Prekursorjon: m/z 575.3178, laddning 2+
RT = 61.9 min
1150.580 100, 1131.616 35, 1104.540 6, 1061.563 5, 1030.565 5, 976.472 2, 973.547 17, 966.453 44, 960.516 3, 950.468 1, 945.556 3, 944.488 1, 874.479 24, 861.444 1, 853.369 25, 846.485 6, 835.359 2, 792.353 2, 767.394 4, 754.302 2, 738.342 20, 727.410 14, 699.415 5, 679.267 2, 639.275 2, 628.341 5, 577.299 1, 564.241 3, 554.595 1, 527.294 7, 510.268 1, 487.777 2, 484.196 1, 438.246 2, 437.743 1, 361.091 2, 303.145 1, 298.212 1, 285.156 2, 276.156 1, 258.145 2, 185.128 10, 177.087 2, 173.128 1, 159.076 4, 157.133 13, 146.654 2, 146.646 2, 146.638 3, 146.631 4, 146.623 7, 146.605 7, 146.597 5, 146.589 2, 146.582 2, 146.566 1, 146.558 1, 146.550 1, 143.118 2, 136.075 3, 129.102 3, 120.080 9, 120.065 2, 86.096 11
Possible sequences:
- RLAADTVFVGT (99%)
Mods: none
Chemical formula: C51H84N14O16
Protein: Testis-specific Y-encoded-like protein 5 (TSPYL5, Q86VY4)
Residues: 115-125
Organism: Homo sapiens
Precursor neutral mass: 1148.621 Da
Order not fixed by the main ion series: R1-D5
Peak annotations:
mz,ion
120.07,y(1)
177.09,y(2)
276.16,y(3)
527.29,b(5)
628.34,b(6)
727.41,b(7)
874.48,b(8)
437.74,b(8)++
973.55,b(9)
1030.57,b(10)
159.08,y(2)-H2O
258.15,y(3)-H2O
510.27,b(5)-NH3
699.42,a(7)
846.49,a(8)
945.56,a(9)
86.10,imm L/I
120.08,imm F
Another precursor seems to contribute: ALLDYREDGV, charge 2, m/z 575.79; its peaks: b(2) 185.13, b(3) 298.21, y(6) 738.34, y(7) 853.37, b(7) 861.44, y(8) 966.45, b(8) 976.47

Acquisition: Origin (species): Homo sapiens. Sample conditions: run type: fraction series; strain: SK-N-MC expressing HLA-A*02:01; material: cells; health: Ewing sarcoma; treatment: untreated; extract: HLA class I peptides (bb7.2 immunoprecipitation); fraction: 10. Enzyme: none (no digestion step). MS instrument: Orbitrap Fusion.